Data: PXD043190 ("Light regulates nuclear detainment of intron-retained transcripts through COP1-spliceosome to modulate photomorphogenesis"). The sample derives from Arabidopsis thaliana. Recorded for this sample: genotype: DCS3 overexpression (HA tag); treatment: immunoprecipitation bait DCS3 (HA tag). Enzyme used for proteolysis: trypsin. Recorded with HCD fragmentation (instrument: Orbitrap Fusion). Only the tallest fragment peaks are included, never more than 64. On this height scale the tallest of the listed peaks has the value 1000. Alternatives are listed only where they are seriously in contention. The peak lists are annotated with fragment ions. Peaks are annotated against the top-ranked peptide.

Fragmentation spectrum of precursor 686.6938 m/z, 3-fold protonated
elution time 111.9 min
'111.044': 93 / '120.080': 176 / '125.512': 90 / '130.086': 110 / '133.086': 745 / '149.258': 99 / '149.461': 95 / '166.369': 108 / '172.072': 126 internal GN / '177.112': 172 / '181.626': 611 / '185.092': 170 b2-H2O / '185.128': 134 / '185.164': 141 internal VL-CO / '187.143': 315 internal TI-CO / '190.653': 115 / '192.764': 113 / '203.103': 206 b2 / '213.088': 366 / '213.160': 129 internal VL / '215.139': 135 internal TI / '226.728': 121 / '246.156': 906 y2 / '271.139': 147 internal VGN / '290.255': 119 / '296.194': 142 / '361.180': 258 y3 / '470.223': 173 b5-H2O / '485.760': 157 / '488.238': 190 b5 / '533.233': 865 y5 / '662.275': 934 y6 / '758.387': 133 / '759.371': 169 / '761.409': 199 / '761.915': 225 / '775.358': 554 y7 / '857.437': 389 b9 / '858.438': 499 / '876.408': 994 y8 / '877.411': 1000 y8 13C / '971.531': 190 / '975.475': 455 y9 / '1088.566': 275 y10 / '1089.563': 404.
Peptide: TTADVVGNVLLVTIEGDDAR (confidence 99%)
Formula: C87H148N24O33; Error: -2.2 ppm; Intensity explained: 61%; Order taken from the database: A3-V5, V6-V9, G16-D17, A19-R20